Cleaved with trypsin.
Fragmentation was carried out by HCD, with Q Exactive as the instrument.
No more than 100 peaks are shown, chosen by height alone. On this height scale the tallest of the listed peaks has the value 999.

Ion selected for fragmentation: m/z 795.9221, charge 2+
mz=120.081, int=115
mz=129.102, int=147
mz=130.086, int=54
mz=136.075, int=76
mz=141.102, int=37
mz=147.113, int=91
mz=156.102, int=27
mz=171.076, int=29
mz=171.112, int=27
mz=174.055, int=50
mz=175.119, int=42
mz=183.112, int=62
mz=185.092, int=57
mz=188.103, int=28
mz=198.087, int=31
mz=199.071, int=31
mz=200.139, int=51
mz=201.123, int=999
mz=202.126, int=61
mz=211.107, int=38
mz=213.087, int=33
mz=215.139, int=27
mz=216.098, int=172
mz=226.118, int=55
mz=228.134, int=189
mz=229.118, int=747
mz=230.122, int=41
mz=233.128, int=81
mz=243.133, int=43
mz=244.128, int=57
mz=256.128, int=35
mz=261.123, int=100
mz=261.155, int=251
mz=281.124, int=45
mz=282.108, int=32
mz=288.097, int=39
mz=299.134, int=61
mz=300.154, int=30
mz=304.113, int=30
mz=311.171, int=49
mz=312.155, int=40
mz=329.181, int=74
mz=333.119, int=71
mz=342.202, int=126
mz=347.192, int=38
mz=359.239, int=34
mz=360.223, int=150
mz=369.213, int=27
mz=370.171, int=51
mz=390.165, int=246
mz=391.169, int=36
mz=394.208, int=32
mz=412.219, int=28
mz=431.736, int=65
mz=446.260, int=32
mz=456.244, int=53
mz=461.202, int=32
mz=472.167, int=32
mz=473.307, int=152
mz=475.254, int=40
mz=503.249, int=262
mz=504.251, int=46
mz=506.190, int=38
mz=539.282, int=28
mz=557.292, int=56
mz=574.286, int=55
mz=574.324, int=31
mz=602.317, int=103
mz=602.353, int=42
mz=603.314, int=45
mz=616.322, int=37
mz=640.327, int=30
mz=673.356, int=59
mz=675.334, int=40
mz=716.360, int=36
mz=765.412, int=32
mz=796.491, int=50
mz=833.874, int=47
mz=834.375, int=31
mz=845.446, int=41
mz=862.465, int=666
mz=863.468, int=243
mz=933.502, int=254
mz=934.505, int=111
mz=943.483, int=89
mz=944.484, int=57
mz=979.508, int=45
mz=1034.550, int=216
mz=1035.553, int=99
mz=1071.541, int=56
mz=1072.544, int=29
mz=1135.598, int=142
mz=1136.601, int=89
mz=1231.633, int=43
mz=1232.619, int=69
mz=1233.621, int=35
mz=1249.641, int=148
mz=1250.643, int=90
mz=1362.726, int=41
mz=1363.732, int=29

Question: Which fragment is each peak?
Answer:
m/z 147.113: y1
m/z 261.155: y2
m/z 360.223: y3
m/z 473.307: y4
m/z 602.353: y5
m/z 765.412: y6
m/z 862.465: y7
m/z 431.736: y7(2+)
m/z 933.502: y8
m/z 1034.550: y9
m/z 1135.598: y10
m/z 1249.641: y11
m/z 1362.726: y12
m/z 229.118: b2
m/z 342.202: b3
m/z 456.244: b4
m/z 557.292: b5
m/z 129.102: y1-H2O
m/z 130.086: y1-NH3
m/z 244.128: y2-NH3
m/z 845.446: y7-NH3
m/z 1232.619: y11-NH3
m/z 616.322: y11-H2O(2+)
m/z 673.356: y12-NH3(2+)
m/z 211.107: b2-H2O
m/z 539.282: b5-H2O
m/z 640.327: b6-H2O
m/z 201.123: a2
m/z 188.103: internal-NT-CO
m/z 198.087: internal-NT-H2O
m/z 200.139: internal-LN-CO
m/z 215.139: internal-EL-CO
m/z 216.098: internal-NT
m/z 228.134: internal-LN
m/z 233.128: internal-PY-CO
m/z 243.133: internal-EL
m/z 261.123: internal-PY
m/z 311.171: internal-LNT-H2O
m/z 329.181: internal-LNT
m/z 390.165: internal-PYE
m/z 461.202: internal-APYE
m/z 503.249: internal-PYEL
m/z 602.317: internal-PYELV
m/z 716.360: internal-PYELVN
m/z 136.075: Y immonium
m/z 202.126: a2 M+1
m/z 230.122: b2 M+1
m/z 391.169: internal-PYE M+1
m/z 504.251: internal-PYEL M+1
m/z 863.468: y7 M+1
m/z 934.505: y8 M+1
m/z 1035.553: y9 M+1
m/z 1136.601: y10 M+1
m/z 1233.621: y11-NH3 M+1
m/z 1250.643: y11 M+1
m/z 1363.732: y12 M+1

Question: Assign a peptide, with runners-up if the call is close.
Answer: DILNTTAPYELVNK
Posterior probability: 99%

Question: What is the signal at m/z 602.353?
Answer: The peak at m/z 602.353 is y5: the last 5 residues (ELVNK), charge 1+.